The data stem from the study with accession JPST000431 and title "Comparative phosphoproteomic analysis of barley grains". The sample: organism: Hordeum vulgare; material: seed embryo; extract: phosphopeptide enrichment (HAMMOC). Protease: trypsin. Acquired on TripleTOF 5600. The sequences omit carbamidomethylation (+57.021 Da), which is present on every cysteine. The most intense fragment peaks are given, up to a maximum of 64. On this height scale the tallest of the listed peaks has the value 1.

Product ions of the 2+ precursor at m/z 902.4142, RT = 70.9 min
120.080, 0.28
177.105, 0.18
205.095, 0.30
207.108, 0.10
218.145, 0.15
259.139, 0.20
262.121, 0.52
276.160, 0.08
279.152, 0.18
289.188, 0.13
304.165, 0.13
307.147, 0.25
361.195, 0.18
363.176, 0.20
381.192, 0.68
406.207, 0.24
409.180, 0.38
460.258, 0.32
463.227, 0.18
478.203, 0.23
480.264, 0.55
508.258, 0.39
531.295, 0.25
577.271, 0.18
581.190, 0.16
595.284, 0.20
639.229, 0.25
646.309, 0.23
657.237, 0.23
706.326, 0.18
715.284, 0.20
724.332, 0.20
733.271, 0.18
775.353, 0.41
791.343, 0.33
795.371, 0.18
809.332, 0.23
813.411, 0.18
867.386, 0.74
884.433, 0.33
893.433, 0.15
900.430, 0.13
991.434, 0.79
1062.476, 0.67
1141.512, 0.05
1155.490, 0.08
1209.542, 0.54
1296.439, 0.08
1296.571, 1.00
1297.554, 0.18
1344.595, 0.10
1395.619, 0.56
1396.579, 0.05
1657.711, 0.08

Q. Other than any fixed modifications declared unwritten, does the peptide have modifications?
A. None to report.

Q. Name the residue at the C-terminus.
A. K = lysine.

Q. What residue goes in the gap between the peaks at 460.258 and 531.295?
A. Peak-to-peak difference 71.037; matches alanine (A), residue mass 71.037.

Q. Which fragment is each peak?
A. 289.188 (y3+ +AAK), 460.258 (y5+ +GN), 531.295 (y6+ +A), 646.309 (y7+ +D), 775.353 (y8+ +E), 991.434 (y10+ +SE), 1062.476 (y11+ +A), 1209.542 (y12+ +F), 1296.571 (y13+ +S), 1395.619 (y14+ +V), 205.095 (b2+ +GF), 262.121 (b3+ +G), 409.180 (b4+ +F), 508.258 (b5+ +V), 595.284 (b6+ +S), 900.430 (b9+ +FAS), 1344.595 (b13+), 1657.711 (b17+), 577.271 (b6-H2O+), 724.332 (b7-H2O+), 795.371 (b8-H2O+), 177.105 (a2+), 381.192 (a4+), 480.264 (a5+), 304.165 (GFV internal), 120.080 (Imm-F)

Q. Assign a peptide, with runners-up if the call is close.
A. GFGFVSFASEEDAGNAAK 99%